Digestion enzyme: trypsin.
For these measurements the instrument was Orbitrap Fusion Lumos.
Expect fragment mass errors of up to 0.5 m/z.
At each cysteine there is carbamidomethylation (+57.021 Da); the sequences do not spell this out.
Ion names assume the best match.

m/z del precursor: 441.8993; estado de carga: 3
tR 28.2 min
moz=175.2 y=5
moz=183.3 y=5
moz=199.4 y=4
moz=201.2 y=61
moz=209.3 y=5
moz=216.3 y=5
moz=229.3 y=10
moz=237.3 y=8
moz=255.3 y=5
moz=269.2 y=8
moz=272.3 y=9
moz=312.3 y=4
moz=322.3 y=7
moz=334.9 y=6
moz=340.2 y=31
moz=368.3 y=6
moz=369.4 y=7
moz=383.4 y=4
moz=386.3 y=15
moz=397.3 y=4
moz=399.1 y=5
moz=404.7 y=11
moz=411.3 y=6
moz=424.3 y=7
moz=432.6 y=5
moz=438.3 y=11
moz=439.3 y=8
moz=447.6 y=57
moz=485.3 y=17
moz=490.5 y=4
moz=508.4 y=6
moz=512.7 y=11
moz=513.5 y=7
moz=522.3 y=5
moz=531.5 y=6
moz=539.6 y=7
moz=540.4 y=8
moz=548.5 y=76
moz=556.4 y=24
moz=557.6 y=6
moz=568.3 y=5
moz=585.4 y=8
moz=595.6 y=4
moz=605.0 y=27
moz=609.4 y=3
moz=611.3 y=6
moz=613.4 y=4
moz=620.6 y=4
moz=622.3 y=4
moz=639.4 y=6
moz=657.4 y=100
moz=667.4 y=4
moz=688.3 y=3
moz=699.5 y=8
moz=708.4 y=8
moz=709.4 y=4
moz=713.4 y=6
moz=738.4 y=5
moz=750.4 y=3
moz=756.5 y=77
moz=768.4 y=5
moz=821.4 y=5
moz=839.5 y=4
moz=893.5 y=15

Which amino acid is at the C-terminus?
Arginine, symbol R.

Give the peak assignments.
y1+ = 175.2 | a2+ = 201.2 | b2+ = 229.3 | y2+ = 272.3 | y3-H2O+ = 368.3 | y3+ = 386.3 | y8-H2O++ = 438.3 | y8++ = 447.6 | y4+ = 485.3 | y9++ = 512.7 | y10++ = 548.5 | y5+ = 556.4 | y5+ 13C = 557.6 | b5+ = 568.3 | y11++ = 605.0 | y6+ = 657.4 | b6+ = 667.4 | b7-H2O+ = 750.4 | y7+ = 756.5 | b7+ = 768.4 | b8-H2O+ = 821.4 | b8+ = 839.5 | y8+ = 893.5

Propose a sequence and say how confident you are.
DLAMHVTAVNPR
Assignment confidence: 99%
Alternative assignments: none

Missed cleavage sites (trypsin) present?
Zero missed sites.